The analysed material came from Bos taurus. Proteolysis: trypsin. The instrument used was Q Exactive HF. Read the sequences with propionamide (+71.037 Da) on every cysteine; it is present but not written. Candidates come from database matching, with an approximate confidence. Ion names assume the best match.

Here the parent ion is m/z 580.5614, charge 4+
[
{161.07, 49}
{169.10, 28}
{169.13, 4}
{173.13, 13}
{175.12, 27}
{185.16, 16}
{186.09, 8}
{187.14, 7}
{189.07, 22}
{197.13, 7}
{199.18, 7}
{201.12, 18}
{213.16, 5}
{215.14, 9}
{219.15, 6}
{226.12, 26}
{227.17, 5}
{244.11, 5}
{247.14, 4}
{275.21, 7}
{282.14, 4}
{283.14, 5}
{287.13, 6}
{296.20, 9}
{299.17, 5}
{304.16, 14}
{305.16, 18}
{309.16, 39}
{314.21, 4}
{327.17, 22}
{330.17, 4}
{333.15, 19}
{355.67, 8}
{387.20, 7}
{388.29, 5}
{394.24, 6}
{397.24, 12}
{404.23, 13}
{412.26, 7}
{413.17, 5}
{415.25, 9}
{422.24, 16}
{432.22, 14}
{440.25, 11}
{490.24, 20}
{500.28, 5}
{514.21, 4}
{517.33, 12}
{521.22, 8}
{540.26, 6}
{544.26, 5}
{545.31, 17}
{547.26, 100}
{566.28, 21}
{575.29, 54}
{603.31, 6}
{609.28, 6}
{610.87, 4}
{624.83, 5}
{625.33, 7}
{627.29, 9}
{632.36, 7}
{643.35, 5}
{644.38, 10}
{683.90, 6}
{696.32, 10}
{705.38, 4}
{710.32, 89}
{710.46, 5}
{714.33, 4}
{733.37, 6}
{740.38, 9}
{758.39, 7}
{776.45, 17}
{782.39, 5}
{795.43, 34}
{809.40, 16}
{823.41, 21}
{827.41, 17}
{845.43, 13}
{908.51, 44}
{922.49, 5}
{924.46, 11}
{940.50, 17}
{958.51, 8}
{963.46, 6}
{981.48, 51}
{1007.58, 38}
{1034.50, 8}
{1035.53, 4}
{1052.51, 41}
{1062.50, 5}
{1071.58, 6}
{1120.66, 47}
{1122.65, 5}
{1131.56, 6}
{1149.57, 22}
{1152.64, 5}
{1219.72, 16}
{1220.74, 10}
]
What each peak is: 169.10 internal PA; 169.13 internal VP-28; 173.13 a2; 175.12 y1; 185.16 internal LV-28; 187.14 internal LT-28; 197.13 internal VP; 199.18 internal LL-28; 201.12 b2; 213.16 internal LV; 215.14 internal LT; 226.12 internal PAG; 227.17 internal LL; 244.11 internal GW; 287.13 y2-17; 296.20 b3-18; 304.16 y2; 314.21 b3; 327.17 internal PAGT; 330.17 internal TLD; 355.67 y5^2; 397.24 b4-18; 415.25 b4; 440.25 internal PAGTL; 490.24 y3; 547.26 y4; 566.28 y10-18^2; 575.29 y10^2; 603.31 internal PAGTLY; 624.83 y11^2; 625.33 y11^2 isotope; 710.32 y5; 740.38 b7-18; 758.39 b7; 823.41 y6; 827.41 b8-18; 845.43 b8; 924.46 y7; 940.50 b9-18; 958.51 b9; 963.46 y8-18; 981.48 y8; 1034.50 y9-18; 1052.51 y9; 1131.56 y10-18; 1149.57 y10
Rank 1: LSLTLDDSLLVPAGTLYGWER
Confidence: 0.99
PTMs: none; Monoisotopic mass: 2318.2158 Da; Bonds covered: 17 of 20; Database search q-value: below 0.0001; Taxon: Bos taurus; Neutral mass: 2318.216 Da
Probably co-isolated: GMGGAFVLVLYDEIKK (3+, m/z 580.65): 189.07 b2; 275.21 y2; 388.29 y3; 632.36 y5; 733.37 b8; 795.43 y6; 908.51 y7; 1007.58 y8; 1120.66 y9; 1219.72 y10